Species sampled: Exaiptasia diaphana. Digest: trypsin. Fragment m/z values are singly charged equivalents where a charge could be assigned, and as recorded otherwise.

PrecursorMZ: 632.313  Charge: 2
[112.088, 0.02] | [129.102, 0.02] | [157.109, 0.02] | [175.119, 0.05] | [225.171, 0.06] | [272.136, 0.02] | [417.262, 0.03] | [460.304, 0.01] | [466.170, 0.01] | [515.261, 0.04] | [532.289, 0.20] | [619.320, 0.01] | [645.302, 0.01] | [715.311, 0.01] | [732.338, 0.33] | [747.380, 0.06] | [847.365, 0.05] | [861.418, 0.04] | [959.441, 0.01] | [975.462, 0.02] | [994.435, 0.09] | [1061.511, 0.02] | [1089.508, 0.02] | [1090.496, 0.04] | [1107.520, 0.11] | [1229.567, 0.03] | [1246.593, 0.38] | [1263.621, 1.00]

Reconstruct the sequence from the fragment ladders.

In neutral form, the 2+ precursor at m/z 632.313 has a mass of 1262.611 Da.

y ions in order from the C-terminus, measured from water plus a proton (19.018):
y1 175.119: +156.101 = R
y 645.302: +470.183 = a gap, left open
y 732.338: +87.036 = S
y 847.365: +115.027 = D
y 994.435: +147.070 = F
y 1107.520: +113.085 = L/I
What is left from the last y ion to MH+: 156.10 = R

From a start of one proton (1.007), the b ions read from the N-terminal end:
b 417.262: +416.255 = a gap, left open
b 532.289: +115.027 = D
b 619.320: +87.031 = S
b 747.380: +128.060 = Q
b 861.418: +114.038 = N
b 975.462: +114.044 = N
b 1089.508: +114.046 = N
Whole peptide (MH+, less water) minus the last b ion: 156.10 = R

Answer: the peptide is RLFDSQNNNR, with calculated mass 1262.612 Da. The steps do not tell L from I, so the letters chosen there are not shown by the ladders.

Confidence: 99%
Identified fragments: 1263.621 [precursor], 732.338 [y6], 532.289 [b4], 1107.520 [y9], 994.435 [y8], 747.380 [b6], 847.365 [y7], 175.119 [y1], 515.261 [b4-17], 1090.496 [y9-17], 861.418 [b7], 417.262 [b3], 112.088 [Imm-R-17], 1089.508 [b9], 975.462 [b8], 157.109 [y1-18], 1061.511 [a9], 272.136 [y2-17], 619.320 [b5], 645.302 [y5], 715.311 [y6-17]